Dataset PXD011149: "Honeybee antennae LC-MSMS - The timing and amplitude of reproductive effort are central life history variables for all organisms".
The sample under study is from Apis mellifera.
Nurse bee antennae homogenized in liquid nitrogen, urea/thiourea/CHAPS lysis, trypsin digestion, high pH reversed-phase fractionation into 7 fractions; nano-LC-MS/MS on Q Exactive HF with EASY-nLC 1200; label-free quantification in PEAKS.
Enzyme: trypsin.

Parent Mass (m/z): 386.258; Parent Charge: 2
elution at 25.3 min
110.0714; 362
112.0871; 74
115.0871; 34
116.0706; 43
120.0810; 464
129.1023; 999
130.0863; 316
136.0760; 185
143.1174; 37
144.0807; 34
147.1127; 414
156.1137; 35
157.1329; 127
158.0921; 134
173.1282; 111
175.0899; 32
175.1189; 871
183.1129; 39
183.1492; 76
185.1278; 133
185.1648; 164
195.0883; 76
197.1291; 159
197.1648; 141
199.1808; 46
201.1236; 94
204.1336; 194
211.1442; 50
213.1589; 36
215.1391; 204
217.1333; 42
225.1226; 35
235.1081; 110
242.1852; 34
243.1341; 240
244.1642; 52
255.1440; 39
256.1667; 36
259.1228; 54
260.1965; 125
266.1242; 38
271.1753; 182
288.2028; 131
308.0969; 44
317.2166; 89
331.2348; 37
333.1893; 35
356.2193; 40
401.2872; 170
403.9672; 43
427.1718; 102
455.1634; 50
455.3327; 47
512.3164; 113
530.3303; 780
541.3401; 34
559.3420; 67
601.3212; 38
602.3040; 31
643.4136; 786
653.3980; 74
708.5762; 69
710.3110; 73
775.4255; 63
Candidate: KLQAAIK
Certainty: 0.80
Next best: KLQAALK 0.10
Measured neutral mass: 770.501 Da
Matched peaks, assuming the first:
- 129.10: y1-H2O
- 130.09: y1-NH3
- 147.11: y1
- 242.19: b2
- 256.17: int AAI
- 260.20: y2
- 331.23: y3
- 512.32: b5
- 530.33: y5
- 643.41: y6